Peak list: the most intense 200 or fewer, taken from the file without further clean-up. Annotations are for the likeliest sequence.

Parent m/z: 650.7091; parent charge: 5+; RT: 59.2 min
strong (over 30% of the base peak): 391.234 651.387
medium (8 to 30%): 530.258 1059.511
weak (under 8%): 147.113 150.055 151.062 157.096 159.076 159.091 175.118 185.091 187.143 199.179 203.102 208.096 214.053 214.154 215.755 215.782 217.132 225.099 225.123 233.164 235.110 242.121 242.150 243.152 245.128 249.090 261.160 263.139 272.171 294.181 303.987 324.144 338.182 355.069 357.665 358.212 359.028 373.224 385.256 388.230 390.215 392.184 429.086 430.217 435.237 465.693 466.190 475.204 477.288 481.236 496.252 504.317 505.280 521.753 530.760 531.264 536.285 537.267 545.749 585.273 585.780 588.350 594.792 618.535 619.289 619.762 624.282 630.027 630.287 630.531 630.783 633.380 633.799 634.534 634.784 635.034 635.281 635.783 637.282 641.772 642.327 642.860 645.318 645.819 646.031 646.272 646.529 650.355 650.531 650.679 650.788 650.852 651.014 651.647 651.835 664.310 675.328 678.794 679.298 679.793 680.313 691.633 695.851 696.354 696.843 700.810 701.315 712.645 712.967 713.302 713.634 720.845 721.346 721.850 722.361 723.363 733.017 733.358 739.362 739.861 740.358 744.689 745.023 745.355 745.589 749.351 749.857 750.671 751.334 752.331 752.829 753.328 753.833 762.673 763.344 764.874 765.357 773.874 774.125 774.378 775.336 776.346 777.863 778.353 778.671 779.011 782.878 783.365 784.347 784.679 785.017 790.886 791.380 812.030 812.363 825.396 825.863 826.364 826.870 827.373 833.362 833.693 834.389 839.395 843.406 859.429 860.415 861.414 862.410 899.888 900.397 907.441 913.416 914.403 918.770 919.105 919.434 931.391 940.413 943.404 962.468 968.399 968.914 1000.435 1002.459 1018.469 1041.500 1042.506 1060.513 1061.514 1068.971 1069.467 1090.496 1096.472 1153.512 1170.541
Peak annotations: {"159.076": "b2", "159.091": "W immonium", "175.118": "y1", "338.182": "y2", "430.217": "y6(2+)", "435.237": "y3", "496.252": "b5", "536.285": "y4", "594.792": "y9(2+)", "645.318": "y10(2+)", "645.819": "y10(2+)+i", "664.310": "b14(2+)", "695.851": "y11(2+)", "696.354": "y11(2+)+i", "720.845": "b15(2+)", "721.346": "b15(2+)+i", "721.850": "b15(2+)+2i", "722.361": "y5", "723.363": "y5+i", "739.362": "y12(2+)", "739.861": "y12(2+)+i", "740.358": "y12(2+)+2i", "744.689": "y20(3+)", "745.023": "y20(3+)+i", "745.355": "y20(3+)+2i", "749.351": "b16(2+)", "749.857": "b16(2+)+i", "773.874": "y13-18(2+)", "774.378": "y13-18(2+)+i", "782.878": "y13(2+)", "790.886": "b17-18(2+)", "791.380": "b17-18(2+)+i", "834.389": "b18-18(2+)", "843.406": "b18(2+)", "859.429": "y6", "918.770": "y26(3+)", "919.105": "y26(3+)+i", "919.434": "y26(3+)+2i", "1018.469": "b11", "1059.511": "y19-17(2+)"}
What it could be:
1) SALSHPGGSSHPPDLGTSSSTTSEIHWTPYR 90%
Elemental formula: C140H209N41O49
Error: -1.0 ppm
Protein: Vinexin (SORBS3, A0A3Q1M0U3)
Taxon: Bos taurus
Order taken from the database: S1-A2, L3-H5, P6-H11, P12-D14, T17-S18, S23-I25

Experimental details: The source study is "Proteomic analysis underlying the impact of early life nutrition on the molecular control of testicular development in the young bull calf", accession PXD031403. organism=Bos taurus. Testis tissue homogenized, digested with PreOmics iST kit; label-free DDA on Q Exactive HF-X with M-Class UPLC, C18 column, 85 min gradient. The sample: material: testes parenchyma. Peptides were generated by digestion with trypsin. The data were collected using HCD fragmentation.